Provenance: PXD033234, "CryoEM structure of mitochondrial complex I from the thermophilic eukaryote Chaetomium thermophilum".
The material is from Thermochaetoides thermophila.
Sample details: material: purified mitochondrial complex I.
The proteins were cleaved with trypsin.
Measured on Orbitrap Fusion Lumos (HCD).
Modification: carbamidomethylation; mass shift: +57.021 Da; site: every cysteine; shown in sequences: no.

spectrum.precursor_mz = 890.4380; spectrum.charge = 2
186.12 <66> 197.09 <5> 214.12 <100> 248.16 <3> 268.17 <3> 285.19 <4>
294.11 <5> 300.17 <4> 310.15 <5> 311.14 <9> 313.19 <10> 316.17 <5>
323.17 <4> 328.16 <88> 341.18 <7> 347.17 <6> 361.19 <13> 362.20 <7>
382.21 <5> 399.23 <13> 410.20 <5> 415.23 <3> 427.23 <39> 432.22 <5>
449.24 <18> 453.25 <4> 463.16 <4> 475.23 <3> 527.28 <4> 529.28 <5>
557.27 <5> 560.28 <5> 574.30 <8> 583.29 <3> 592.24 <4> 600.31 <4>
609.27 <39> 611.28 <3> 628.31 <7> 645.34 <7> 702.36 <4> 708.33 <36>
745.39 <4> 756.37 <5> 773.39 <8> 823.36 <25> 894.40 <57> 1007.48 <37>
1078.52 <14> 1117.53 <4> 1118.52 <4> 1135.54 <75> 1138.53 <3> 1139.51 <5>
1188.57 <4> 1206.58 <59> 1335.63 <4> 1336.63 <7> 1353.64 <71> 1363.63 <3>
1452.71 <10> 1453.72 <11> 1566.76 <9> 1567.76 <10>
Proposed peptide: NVNVFAGAIADVCSNTK (prob. 99%)
Molecular formula: C75H122N22O26S; Calculated monoisotopic mass: 1778.8621 Da; Error: -0.4 ppm; Share of listed intensity explained: 92%; Bonds covered: 14 of 16; Species: Chaetomium thermophilum; Neutral mass: 1778.861 Da; Stretches of unproven order: N1-V2, T16-K17
What each peak is:
  248.16 y2
  362.20 y3
  449.24 y4
  609.27 y5
  708.33 y6
  823.36 y7
  894.40 y8
  1007.48 y9
  1078.52 y10
  1135.54 y11
  1206.58 y12
  1353.64 y13
  1452.71 y14
  1566.76 y15
  214.12 b2
  328.16 b3
  427.23 b4
  574.30 b5
  645.34 b6
  702.36 b7
  773.39 b8
  592.24 y5-NH3
  1117.53 y11-H2O
  1118.52 y11-NH3
  1188.57 y12-H2O
  1335.63 y13-H2O
  1336.63 y13-NH3
  197.09 b2-NH3
  310.15 b3-H2O
  311.14 b3-NH3
  410.20 b4-NH3
  557.27 b5-NH3
  628.31 b6-NH3
  756.37 b8-NH3
  186.12 a2
  300.17 a3
  399.23 a4
  745.39 a8
  313.19 int. VNV
  347.17 int. FAGA
  361.19 int. NVF
  432.22 int. NVFA
  463.16 int. CSNT
  1453.72 y14 iso1
  1567.76 y15 iso1